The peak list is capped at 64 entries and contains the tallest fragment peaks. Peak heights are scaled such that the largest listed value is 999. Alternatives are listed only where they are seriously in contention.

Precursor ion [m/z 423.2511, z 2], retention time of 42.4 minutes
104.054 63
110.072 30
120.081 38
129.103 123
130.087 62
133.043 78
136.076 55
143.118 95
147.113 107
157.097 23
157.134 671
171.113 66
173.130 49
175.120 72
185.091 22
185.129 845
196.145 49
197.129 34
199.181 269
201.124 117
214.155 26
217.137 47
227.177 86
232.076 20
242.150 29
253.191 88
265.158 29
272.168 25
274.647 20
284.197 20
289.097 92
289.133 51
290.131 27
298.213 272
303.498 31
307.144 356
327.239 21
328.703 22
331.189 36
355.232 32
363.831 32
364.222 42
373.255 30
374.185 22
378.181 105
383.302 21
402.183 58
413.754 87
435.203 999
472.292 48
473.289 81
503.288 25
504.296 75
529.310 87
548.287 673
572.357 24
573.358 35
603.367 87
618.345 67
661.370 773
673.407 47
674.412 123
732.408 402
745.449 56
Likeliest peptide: LALIGAC[Carbamidomethyl]K, probability 0.99
Modifications: carbamidomethylation on C7
Calculated monoisotopic mass: 844.4841 Da
Mass error: +4.2 ppm
Share of listed intensity explained: 77%
Bond coverage: 7 of 7
Source protein: Phage tail sheath family protein (KB449_26455, A0ABT6TP64)
Residues the ladder does not order: none
Peak assignments:
129.103  y1-18
130.087  y1-17
133.043  Imm-C(cam)
143.118  internal-IG-28
147.113  y1
157.134  a2
171.113  internal-IG
185.129  b2
199.181  internal-LI-28
227.177  internal-LI
232.076  internal-AC[Carbamidomethyl]
242.150  internal-IGA
274.647  y5^2
284.197  internal-LIG
289.097  internal-GAC[Carbamidomethyl]
289.133  y2-18
298.213  b3
307.144  y2
331.189  y6^2
355.232  internal-ALIG
378.181  y3
402.183  internal-IGAC[Carbamidomethyl]
435.203  y4
548.287  y5
661.370  y6
732.408  y7

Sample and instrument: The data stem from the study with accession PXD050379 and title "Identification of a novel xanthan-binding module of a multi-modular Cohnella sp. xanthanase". Sampled organism(s): Cohnella sp. Sample conditions: strain: 56 VKM B-36720; genome: JAZDQE000000000; material: culture supernatant (secretome); extract: in-gel tryptic digest. Enzyme: trypsin. Instrument used: Q Exactive HF. Fragmentation used: HCD.